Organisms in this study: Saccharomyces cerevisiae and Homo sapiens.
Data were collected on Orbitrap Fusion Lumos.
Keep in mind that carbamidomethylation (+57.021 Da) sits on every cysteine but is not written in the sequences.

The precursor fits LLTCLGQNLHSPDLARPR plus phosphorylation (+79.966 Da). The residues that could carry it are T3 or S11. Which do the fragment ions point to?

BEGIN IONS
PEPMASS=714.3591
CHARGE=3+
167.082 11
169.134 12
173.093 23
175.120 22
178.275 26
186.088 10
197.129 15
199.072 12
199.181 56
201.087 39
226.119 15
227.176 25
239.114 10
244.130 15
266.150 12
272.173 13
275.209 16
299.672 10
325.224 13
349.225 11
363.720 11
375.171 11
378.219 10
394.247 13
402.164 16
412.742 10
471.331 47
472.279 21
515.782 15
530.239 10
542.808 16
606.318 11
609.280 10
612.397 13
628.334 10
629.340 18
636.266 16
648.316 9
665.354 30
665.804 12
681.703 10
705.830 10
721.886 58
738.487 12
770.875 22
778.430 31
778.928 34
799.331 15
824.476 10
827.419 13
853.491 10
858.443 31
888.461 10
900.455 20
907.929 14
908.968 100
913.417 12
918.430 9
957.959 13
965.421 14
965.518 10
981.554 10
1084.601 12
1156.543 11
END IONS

Agreement with y13++ at 770.875 and y14++ at 827.419 is found for S11 but not for T3. So it is S11: LLTCLGQNLHS(+79.97)PDLARPR.

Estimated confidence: confident, 99%
Labelled peaks:
908.968 y16-H3PO4++
721.886 y13-H3PO4++
199.181 a2+
778.928 y14-H3PO4++ M+1
778.430 y14-H3PO4++
858.443 y15-H3PO4++
227.176 b2+
175.120 y1+
770.875 y13++
629.340 y11-H3PO4++
515.782 y9-H3PO4++
957.959 y16++
827.419 y14++
612.397 y5+
272.173 y2+
375.171 internal LTC
186.088 internal GQ
965.518 y17-H3PO4++
681.703 p-H3PO4+++
412.742 y7++
824.476 y7+